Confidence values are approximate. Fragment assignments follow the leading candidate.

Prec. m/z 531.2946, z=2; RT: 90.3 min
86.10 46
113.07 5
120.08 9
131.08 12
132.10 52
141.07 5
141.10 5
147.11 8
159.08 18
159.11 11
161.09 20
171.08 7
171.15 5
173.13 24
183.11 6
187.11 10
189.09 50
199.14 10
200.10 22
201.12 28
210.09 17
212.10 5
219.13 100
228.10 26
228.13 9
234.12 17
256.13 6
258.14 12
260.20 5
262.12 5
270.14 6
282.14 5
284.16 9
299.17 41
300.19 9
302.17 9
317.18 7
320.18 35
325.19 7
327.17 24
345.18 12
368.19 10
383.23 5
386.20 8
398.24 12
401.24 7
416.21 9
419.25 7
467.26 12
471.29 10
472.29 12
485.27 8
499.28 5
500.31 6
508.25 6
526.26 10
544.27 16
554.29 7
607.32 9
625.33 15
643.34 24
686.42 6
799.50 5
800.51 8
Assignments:
132.10  y1
219.13  y2
320.18  y3
419.25  y4
159.08  b2
345.18  b4
416.21  b5
544.27  b6
643.34  b7
201.12  y2-H2O
302.17  y3-H2O
401.24  y4-H2O
500.31  y5-H2O
141.07  b2-H2O
228.10  b3-H2O
327.17  b4-H2O
526.26  b6-H2O
625.33  b7-H2O
131.08  a2
317.18  a4
159.11  int SV-CO
161.09  int TS-CO
171.08  int TS-H2O
171.15  int VV-CO
187.11  int SV
189.09  int TS
199.14  int VV
200.10  int AQ
228.13  int QV
258.14  int SVA
299.17  int VAQ
300.19  int VVT
386.20  int SVAQ
398.24  int VAQV
86.10  immonium L/I
Putative IDs:
* ASSVAQVVTSL - 99%
Formula: C45H80N12O17; Share of listed intensity explained: 74%; From protein: ATP synthase subunit alpha, chloroplastic (atpA, P56757); Precursor neutral mass: 1060.575 Da; Termini: one end was not made by the enzyme; Residues whose order the peaks leave open: A1-S2, S3-V4

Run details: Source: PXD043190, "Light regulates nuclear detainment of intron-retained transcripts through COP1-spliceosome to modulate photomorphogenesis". The sample derives from Arabidopsis thaliana. Sample details: genotype: DCS2 overexpression (YFP tag); treatment: immunoprecipitation bait DCS2 (YFP tag). The protease used was trypsin. Instrument and fragmentation method: Orbitrap Fusion, HCD.